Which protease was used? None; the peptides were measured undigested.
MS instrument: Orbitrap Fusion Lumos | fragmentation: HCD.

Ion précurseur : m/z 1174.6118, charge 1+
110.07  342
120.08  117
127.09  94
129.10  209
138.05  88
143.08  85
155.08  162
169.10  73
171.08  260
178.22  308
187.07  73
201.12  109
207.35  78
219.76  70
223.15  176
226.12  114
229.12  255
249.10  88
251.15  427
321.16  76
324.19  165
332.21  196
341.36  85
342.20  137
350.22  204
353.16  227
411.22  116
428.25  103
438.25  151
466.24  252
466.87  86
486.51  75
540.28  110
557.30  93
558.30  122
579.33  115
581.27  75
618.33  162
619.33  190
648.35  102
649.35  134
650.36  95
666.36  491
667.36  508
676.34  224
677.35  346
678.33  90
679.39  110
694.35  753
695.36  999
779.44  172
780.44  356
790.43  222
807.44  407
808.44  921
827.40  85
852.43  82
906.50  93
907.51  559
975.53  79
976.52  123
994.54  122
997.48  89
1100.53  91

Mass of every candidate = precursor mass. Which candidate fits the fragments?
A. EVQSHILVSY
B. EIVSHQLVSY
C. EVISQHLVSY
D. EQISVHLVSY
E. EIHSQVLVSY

C, EVISQHLVSY. Matching b and y ions: 5 for A, 4 for B, 7 for C, 5 for D and 3 for E.

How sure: 99%
Fragment annotation: [(110.07, "immonium H"), (201.12, "a2"), (229.12, "b2"), (342.20, "b3"), (350.22, "internal-HLV"), (353.16, "internal-SQH"), (428.25, "internal-VISQ"), (466.24, "internal-ISQH"), (557.30, "b5"), (618.33, "y5"), (666.36, "a6"), (676.34, "b6-H2O"), (694.35, "b6"), (779.44, "a7"), (807.44, "b7"), (906.50, "b8"), (975.53, "b9-H2O")]